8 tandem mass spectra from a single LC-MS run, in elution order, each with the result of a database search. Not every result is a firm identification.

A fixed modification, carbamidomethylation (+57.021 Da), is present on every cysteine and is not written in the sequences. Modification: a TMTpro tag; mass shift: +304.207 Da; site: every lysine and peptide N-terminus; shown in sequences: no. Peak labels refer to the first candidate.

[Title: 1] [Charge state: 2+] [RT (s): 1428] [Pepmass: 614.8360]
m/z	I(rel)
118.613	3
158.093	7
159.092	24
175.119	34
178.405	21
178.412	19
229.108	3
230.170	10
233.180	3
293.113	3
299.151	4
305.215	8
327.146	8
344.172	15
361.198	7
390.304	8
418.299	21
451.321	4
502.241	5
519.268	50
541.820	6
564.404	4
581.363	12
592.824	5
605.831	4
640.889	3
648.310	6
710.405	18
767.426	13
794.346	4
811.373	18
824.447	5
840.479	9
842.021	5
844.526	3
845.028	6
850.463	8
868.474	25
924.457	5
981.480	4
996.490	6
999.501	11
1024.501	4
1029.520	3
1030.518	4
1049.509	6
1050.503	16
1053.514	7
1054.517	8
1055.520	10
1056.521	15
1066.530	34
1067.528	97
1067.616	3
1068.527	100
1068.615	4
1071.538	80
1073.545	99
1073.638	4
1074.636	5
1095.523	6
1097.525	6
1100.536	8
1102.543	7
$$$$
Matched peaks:
- 175.12: y1 +R
- 361.20: y2 +W
- 519.27: y4 +GT
- 648.31: y5 +E
- 811.37: y6 +Y
- 418.30: b1 +L
- 581.36: b2 +Y
- 710.41: b3 +E
- 767.43: b4 +G
- 868.47: b5 +T
- 158.09: y1-NH3
- 344.17: y2-NH3
- 502.24: y4-NH3
- 794.35: y6-NH3
- 850.46: b5-H2O
- 390.30: a1
- 840.48: a5
- 605.83: parent-H2O++
- 159.09: Imm-W
- 305.22: whole tag
Interpretation: LYEGTWR
Match confidence: very strong, 99%

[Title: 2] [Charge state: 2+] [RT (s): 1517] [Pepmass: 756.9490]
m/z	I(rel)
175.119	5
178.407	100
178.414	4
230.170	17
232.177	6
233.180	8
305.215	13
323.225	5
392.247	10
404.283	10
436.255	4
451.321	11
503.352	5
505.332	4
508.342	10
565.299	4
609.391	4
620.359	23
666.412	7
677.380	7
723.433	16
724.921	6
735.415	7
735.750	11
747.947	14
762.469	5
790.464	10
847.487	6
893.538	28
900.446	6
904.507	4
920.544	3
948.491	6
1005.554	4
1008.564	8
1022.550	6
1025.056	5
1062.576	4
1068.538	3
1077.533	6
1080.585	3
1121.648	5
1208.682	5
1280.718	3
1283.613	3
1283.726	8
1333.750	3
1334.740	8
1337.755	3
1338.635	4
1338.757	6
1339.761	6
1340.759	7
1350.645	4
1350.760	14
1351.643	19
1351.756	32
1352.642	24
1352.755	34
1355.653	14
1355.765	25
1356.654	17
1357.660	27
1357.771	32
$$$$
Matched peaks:
- 451.32: y1 +K
- 508.34: y2 +G
- 609.39: y3 +T
- 666.41: y4 +G
- 723.43: y5 +G
- 893.54: y7 +GL
- 1008.56: y8 +D
- 1121.65: y9 +L
- 392.25: b1 +S
- 505.33: b2 +L
- 620.36: b3 +D
- 677.38: b4 +G
- 790.46: b5 +L
- 847.49: b6 +G
- 904.51: b7 +G
- 1005.55: b8 +T
- 1062.58: b9 +G
- 762.47: a5
- 747.95: parent-H2O++
- 305.22: whole tag
Interpretation: SLDGLGGTGK
Match confidence: very strong, 99%

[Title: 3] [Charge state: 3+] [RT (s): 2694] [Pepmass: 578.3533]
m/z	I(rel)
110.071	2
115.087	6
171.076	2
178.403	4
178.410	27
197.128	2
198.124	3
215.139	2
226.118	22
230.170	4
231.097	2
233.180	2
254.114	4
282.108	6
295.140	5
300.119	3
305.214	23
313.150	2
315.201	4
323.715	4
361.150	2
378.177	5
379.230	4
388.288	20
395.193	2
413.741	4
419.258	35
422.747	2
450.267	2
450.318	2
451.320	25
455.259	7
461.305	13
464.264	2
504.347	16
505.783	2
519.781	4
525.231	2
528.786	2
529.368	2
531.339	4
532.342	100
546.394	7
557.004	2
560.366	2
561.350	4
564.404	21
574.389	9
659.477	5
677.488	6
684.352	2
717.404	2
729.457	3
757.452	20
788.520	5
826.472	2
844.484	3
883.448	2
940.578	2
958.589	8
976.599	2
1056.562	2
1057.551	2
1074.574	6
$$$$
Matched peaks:
- 451.32: y1 +K
- 564.40: y2 +L
- 677.49: y3 +I
- 976.60: y6 +ST[-18.0106]E
- 419.26: b1 +N
- 532.34: b2 +I
- 757.45: b4 +PQ
- 844.48: b5 +S
- 1056.56: b7 +T[-18.0106]E
- 546.39: y2-H2O
- 659.48: y3-H2O
- 788.52: y4-H2O
- 958.59: y6-H2O
- 826.47: b5-H2O
- 504.35: a2
- 729.46: a4
- 171.08: internal ST[-18.0106]
- 198.12: internal PQ-CO
- 226.12: internal PQ
- 282.11: internal ST[-18.0106]E-H2O
- 295.14: internal PQS-H2O
- 300.12: internal ST[-18.0106]E
- 313.15: internal PQS
- 525.23: internal PQST[-18.0106]E
- 305.21: whole tag
Interpretation: NIPQST[-18.0106]EILK
Match confidence: weak, 60%
Close rivals: NIPQSTE[-18.0106]ILK, very weak, 20%

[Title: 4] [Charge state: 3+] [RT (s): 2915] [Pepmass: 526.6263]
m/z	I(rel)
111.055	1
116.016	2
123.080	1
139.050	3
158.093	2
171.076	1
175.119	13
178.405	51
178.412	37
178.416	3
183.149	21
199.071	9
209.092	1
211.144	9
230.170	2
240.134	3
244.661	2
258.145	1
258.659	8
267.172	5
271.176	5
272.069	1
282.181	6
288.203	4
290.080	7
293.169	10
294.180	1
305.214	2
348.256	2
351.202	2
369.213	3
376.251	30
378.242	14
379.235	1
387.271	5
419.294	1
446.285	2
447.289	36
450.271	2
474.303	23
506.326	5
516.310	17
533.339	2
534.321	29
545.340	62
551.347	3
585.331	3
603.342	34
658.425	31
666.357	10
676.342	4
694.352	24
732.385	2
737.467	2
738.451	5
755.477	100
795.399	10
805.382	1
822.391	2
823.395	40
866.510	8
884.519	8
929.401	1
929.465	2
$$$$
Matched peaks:
- 175.12: y1 +R
- 288.20: y2 +L
- 387.27: y3 +V
- 474.30: y4 +S
- 545.34: y5 +A
- 658.43: y6 +L
- 755.48: y7 +P
- 378.24: y7++
- 884.52: y8 +E
- 376.25: b1 +A
- 447.29: b2 +A
- 534.32: b3 +S
- 694.35: b4 +C
- 823.40: b5 +E
- 158.09: y1-NH3
- 271.18: y2-NH3
- 737.47: y7-H2O
- 738.45: y7-NH3
- 866.51: y8-H2O
- 516.31: b3-H2O
- 676.34: b4-H2O
- 805.38: b5-H2O
- 348.26: a1
- 419.29: a2
- 506.33: a3
- 666.36: a4
- 795.40: a5
- 183.15: internal PL-CO
- 211.14: internal PL
- 240.13: internal ASV-H2O
- 258.15: internal ASV
- 272.07: internal CE-H2O
- 282.18: internal PLA
- 290.08: internal CE
- 369.21: internal PLAS
- 305.21: whole tag
Interpretation: AASCEPLASVLR
Match confidence: very strong, 99%

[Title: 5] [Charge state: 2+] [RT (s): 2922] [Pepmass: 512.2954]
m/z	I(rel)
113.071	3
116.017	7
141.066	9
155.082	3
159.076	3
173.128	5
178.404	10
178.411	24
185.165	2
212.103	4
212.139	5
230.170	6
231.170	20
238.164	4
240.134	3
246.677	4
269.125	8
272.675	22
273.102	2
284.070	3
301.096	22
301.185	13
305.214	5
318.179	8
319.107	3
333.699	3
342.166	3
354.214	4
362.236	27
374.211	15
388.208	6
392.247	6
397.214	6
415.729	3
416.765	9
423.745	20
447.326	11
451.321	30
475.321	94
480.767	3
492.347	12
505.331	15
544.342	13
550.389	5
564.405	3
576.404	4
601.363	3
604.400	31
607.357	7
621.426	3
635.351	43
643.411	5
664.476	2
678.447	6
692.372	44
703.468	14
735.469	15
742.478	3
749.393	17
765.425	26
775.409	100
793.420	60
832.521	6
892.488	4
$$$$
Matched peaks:
- 231.17: y2 +VL
- 362.24: b1 +G
- 475.32: b2 +L
- 635.35: b3 +C
- 692.37: b4 +G
- 793.42: b5 +T
- 892.49: b6 +V
- 775.41: b5-H2O
- 447.33: a2
- 607.36: a3
- 765.43: a5
- 141.07: internal GT-H2O
- 159.08: internal GT
- 301.10: internal CGT-H2O
- 319.11: internal CGT
- 305.21: whole tag
Interpretation: GLCGTVL
Match confidence: very strong, 98%

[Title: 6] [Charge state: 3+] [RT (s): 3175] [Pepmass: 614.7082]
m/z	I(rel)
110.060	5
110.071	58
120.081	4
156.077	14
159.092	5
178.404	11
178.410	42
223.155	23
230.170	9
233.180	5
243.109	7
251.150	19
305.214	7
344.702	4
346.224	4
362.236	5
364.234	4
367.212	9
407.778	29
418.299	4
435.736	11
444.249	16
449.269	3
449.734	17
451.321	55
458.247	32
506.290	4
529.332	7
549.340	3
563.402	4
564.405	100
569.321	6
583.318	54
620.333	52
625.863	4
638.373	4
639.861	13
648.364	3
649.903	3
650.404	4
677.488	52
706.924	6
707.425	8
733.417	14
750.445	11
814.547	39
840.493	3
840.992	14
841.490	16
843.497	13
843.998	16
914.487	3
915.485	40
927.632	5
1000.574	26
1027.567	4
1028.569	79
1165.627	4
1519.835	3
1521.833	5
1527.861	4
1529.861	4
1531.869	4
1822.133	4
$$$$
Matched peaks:
- 451.32: y1 +K
- 564.41: y2 +I
- 677.49: y3 +I
- 814.55: y4 +H
- 407.78: y4++
- 927.63: y5 +I
- 362.24: b1 +G
- 449.27: b2 +S
- 506.29: b3 +G
- 620.33: b4 +N
- 733.42: b5 +L
- 915.49: b7 +E[-18.0106]A
- 1028.57: b8 +I
- 1165.63: b9 +H
- 583.32: b9++
- 639.86: b10++ +I
- 1000.57: a8
- 223.16: internal IH-CO
- 251.15: internal IH
- 364.23: internal IHI
- 110.07: Imm-H
- 305.21: whole tag
Interpretation: GSGNLE[-18.0106]AIHIIK
Match confidence: strong, 90%

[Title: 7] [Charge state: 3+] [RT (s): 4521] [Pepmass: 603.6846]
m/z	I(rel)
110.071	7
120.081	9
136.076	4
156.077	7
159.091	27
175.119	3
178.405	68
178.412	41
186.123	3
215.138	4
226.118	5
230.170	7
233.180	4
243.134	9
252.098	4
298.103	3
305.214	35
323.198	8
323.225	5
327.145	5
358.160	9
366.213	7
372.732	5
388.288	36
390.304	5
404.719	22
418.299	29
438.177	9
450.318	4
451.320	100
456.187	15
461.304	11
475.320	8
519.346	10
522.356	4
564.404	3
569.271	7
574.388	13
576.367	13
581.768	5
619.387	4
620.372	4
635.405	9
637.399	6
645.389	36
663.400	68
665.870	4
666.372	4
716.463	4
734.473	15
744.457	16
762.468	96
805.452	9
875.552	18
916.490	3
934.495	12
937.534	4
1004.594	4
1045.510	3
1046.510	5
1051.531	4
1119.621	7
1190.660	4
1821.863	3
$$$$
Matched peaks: none made
Interpretation: no reliable match

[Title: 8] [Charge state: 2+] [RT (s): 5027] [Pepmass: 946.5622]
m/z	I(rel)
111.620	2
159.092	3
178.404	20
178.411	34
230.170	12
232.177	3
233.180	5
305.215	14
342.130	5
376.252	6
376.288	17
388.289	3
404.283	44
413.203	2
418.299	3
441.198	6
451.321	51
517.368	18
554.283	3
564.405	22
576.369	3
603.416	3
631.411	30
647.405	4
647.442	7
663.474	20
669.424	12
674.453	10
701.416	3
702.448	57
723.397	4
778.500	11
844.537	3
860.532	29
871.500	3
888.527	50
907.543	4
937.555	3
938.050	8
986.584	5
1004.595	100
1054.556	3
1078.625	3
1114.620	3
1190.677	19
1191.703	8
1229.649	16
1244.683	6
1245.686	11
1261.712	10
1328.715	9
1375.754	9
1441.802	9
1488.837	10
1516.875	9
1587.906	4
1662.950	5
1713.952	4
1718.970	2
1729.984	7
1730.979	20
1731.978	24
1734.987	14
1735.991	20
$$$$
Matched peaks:
- 451.32: y1 +K
- 564.41: y2 +I
- 663.47: y3 +V
- 778.50: y4 +D
- 907.54: y5 +E
- 1004.60: y6 +P
- 1190.68: y7 +W
- 1261.71: y8 +A
- 1375.75: y9 +N
- 1488.84: y10 +L
- 404.28: b1 +V
- 517.37: b2 +L
- 631.41: b3 +N
- 702.45: b4 +A
- 888.53: b5 +W
- 1114.62: b7 +PE
- 1229.65: b8 +D
- 1328.72: b9 +V
- 1441.80: b10 +I
- 986.58: y6-H2O
- 1244.68: y8-NH3
- 871.50: b5-NH3
- 376.29: a1
- 603.42: a3
- 674.45: a4
- 860.53: a5
- 937.56: parent-H2O++
- 938.05: parent-NH3++
- 342.13: internal PED
- 441.20: internal PEDV
- 554.28: internal PEDVI
- 159.09: Imm-W
- 305.22: whole tag
Interpretation: VLNAWPEDVIK
Match confidence: very strong, 99%

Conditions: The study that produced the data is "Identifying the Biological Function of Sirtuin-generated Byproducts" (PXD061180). Sample origin: Homo sapiens. Sample conditions: strain: HCT116; material: cell lysate; extract: soluble fraction after 48-58 °C heat gradient; multiplexed treatments: water control, O-acetyl-ADP-ribose, ADP-ribose, nicotinamide, NAD, AMP (1 mM each). The digest was prepared with trypsin. Data were collected with HCD fragmentation on Orbitrap Fusion Lumos.